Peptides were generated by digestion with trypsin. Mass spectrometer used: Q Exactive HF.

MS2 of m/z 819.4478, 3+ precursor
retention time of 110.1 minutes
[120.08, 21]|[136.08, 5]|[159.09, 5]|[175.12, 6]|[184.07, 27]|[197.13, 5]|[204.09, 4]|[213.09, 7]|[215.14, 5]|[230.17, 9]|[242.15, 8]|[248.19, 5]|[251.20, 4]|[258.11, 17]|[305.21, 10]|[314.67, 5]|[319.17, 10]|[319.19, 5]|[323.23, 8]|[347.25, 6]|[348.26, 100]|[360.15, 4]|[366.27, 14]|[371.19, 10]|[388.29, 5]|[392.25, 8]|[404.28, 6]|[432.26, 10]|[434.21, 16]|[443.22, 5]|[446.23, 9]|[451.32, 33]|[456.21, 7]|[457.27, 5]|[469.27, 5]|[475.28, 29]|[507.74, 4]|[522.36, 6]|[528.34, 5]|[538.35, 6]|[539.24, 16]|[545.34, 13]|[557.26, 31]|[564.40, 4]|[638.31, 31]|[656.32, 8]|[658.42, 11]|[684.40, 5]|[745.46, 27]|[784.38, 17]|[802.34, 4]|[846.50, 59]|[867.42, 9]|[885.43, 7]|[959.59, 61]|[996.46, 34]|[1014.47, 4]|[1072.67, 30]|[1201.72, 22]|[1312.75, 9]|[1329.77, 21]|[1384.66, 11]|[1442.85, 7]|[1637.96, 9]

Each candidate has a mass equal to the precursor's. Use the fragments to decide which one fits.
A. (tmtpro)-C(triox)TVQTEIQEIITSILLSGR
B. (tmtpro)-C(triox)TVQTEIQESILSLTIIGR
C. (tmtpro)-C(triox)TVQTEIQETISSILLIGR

A
Match counts for b and y ions: 19 for A, 12 for B and 12 for C.

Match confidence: 90%
Peaks accounted for: 959.59 y9, 846.50 y8, 996.46 b6-H2O, 557.26 b2, 638.31 b3-H2O, 1072.67 y10, 745.46 y7, 1201.72 y11, 1329.77 y12, 784.38 b4, 258.11 QE internal, 539.24 b2-H2O, 545.34 y5, 1384.66 b9, 658.42 y6, 305.21 intact tag, 319.17 y3, 371.19 EIQ internal, 432.26 y4, 867.42 b5-H2O, 1312.75 y12-NH3, 242.15 IQ internal, 656.32 b3, 1442.85 y13, 885.43 b5, 456.21 b1, 175.12 y1, 215.14 IT internal, 197.13 IT-H2O internal, 1014.47 b6